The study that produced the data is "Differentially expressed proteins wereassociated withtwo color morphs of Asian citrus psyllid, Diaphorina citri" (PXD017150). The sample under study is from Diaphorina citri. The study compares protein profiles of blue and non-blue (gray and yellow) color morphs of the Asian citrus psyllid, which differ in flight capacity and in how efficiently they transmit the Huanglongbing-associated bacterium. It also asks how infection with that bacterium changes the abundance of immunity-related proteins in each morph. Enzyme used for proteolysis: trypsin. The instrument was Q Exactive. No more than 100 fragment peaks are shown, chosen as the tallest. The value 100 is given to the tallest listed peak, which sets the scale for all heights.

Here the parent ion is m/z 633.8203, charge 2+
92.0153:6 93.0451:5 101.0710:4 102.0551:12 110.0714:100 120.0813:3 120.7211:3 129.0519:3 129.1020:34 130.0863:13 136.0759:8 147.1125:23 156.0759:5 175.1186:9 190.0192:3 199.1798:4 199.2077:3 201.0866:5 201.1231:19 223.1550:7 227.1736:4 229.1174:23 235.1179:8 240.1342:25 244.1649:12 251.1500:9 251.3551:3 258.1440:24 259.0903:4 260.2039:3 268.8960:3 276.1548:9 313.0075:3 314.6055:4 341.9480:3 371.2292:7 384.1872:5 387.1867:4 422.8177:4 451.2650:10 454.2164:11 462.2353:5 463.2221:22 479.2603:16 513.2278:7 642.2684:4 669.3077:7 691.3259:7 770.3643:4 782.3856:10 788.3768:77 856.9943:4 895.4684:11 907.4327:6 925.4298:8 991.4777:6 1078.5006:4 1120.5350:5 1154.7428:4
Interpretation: DLLHPSQAEEK [0.99]
Modifications: none
Elemental formula: C54H87N15O20
Theoretical neutral mass: 1265.6252 Da
Error: +0.7 ppm
Backbone bonds with an ion: 6 of 10
From protein: 40S ribosomal protein S27 (LOC103510550, Q0PXY2)
Protein positions: 6-16
Species: Diaphorina citri
Neutral mass: 1265.626 Da
Order not fixed by the main ion series: D1-L2, S6-E9
Assigned peaks:
- 101.0710: immonium Q
- 102.0551: immonium E
- 110.0714: immonium H
- 129.1020: y1-18
- 130.0863: y1-17
- 147.1125: y1
- 199.1798: int(LL-28)
- 201.0866: int(AE)
- 201.1231: a2
- 223.1550: int(LH-28)
- 227.1736: int(LL)
- 229.1174: b2
- 235.1179: int(HP)
- 251.1500: int(LH)
- 258.1440: y2-18
- 259.0903: int(EE)
- 276.1548: y2
- 384.1872: int(PSQA)
- 387.1867: y3-18
- 451.2650: a4
- 454.2164: y8-18^2
- 463.2221: y8^2
- 479.2603: b4
- 513.2278: int(PSQAE)
- 642.2684: int(PSQAEE)
- 691.3259: y6
- 770.3643: y7-18
- 788.3768: y7
- 907.4327: y8-18
- 925.4298: y8
- 991.4777: b9
- 1120.5350: b10